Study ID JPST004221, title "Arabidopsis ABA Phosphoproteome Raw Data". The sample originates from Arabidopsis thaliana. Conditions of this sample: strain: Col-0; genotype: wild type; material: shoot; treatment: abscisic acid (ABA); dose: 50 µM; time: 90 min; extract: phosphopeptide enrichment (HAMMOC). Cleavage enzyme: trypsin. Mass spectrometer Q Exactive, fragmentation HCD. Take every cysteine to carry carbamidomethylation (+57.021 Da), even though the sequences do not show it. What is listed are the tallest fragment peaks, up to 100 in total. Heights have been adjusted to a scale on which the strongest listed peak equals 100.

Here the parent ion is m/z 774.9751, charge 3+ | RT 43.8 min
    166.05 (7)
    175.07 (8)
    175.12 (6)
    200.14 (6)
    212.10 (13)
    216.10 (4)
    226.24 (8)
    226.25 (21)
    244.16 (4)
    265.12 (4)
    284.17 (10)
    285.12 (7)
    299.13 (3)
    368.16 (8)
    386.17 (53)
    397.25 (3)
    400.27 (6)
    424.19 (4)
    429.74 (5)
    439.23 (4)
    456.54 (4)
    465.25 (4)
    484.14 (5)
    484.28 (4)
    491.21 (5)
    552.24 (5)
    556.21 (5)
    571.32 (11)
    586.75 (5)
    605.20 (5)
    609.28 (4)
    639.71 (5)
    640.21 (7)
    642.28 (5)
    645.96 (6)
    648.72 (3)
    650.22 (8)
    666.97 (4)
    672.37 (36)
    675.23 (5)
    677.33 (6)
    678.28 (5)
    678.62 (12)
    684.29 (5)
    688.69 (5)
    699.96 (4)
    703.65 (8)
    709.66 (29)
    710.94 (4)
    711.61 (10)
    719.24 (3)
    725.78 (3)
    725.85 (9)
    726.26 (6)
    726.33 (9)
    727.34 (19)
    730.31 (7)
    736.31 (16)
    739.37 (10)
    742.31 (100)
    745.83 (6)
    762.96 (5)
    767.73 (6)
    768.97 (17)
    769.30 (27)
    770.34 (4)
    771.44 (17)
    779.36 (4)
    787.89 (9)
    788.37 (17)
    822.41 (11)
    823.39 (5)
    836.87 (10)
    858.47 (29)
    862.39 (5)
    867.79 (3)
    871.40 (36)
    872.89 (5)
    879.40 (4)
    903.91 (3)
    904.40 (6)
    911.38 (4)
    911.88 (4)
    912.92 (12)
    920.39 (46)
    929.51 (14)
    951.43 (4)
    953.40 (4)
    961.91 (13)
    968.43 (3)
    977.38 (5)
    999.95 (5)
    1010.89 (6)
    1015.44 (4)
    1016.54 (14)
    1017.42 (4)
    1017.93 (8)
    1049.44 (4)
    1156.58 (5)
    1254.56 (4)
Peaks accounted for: 284.17 y2, 397.25 y3, 484.28 y4, 571.32 y5, 672.37 y6, 771.44 y7, 858.47 y8, 429.74 y8++, 929.51 y9, 465.25 y9++, 1016.54 y10, 1254.56 y12, 788.37 y15++, 920.39 y17++, 1010.89 y18++, 175.07 b2, 484.14 b4, 1156.58 y12-H3PO4, 739.37 y15-H3PO4++, 779.36 y15-H2O++, 871.40 y17-H3PO4++, 911.38 y17-H2O++, 911.88 y17-NH3++, 961.91 y18-H3PO4++, 285.12 b3-H2O, 386.17 b4-H3PO4, 650.22 b6-H3PO4, 605.20 b11-H3PO4++, 648.72 b12-H3PO4++, 688.69 b12-H2O++, 767.73 b14-H2O++, 867.79 b16-H2O++, 742.31 parent-H3PO4+++, 768.97 parent-H2O+++, 769.30 parent-NH3+++, 216.10 internal SQ
Peptide call: SSQT(ph)PS(ph)PSHS(ph)ASASVTSSLHK 85% or SSQT(ph)PS(ph)PS(ph)HSASASVTSSLHK 10%
These differ only in where the modification sits.
Modified residues: phosphorylation on T4, phosphorylation on S6 and phosphorylation on S10; Theoretical neutral mass: 2321.8968 Da; Precursor mass error: +2.9 ppm; Cleavages seen: 14 of 20; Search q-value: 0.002; Observed mass: 2321.903 Da; Residues whose order the peaks leave open: P5-S6, P7-H9, S10-A11, H20-K21